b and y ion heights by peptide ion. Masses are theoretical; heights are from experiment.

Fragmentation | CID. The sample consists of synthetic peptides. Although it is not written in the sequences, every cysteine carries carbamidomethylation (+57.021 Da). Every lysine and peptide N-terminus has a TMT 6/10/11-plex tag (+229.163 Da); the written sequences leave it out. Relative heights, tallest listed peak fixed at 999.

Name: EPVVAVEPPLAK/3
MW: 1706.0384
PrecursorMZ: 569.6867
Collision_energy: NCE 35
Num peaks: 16
329.228 40 y4(2+)
376.276 90 y1
377.755 999 y5(2+)
442.276 70 y6(2+)
447.313 50 y2
456.266 10 b2
491.810 20 y7(2+)
527.329 20 y8(2+)
555.334 40 b3
654.402 30 b4
657.450 70 y4
725.440 70 b5
754.502 220 y5
824.508 40 b6
883.545 10 y6
953.551 390 b7

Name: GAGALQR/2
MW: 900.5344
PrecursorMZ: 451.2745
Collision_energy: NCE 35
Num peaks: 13
175.119 619 y1
244.153 30 y4(2+)
287.192 120 b1
303.178 70 y2
358.229 130 b2
415.250 210 b3
416.262 140 y3
486.287 919 b4
487.299 260 y4
544.320 150 y5
599.371 999 b5
615.357 110 y6
727.430 789 b6

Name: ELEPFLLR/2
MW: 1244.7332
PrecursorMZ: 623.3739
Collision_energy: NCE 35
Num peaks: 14
175.119 20 y1
288.203 20 y2
359.213 230 b1
401.287 20 y3
444.271 30 y7(2+)
472.297 170 b2
601.339 999 b3
645.408 969 y5
698.392 30 b4
774.451 100 y6
845.461 330 b5
887.535 250 y7
958.545 360 b6
1071.629 230 b7

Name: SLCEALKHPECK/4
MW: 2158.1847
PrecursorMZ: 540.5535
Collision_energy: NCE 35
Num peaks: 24
376.276 80 y1
381.704 689 y4(2+)
419.578 10 y6(3+)
430.286 20 b2
450.234 30 y5(2+)
457.272 160 y7(3+)
466.604 140 b8(3+)
480.951 300 y8(3+)
498.955 20 b9(3+)
523.966 50 y9(3+)
577.309 10 y10(3+)
590.317 20 b3
595.313 20 b11(3+)
615.004 20 y11(3+)
628.863 40 y6(2+)
630.873 310 b7(2+)
665.349 100 y3
685.405 230 y7(2+)
699.402 999 b8(2+)
719.360 100 b4
720.924 50 y8(2+)
762.402 190 y4
790.397 50 b5
903.481 20 b6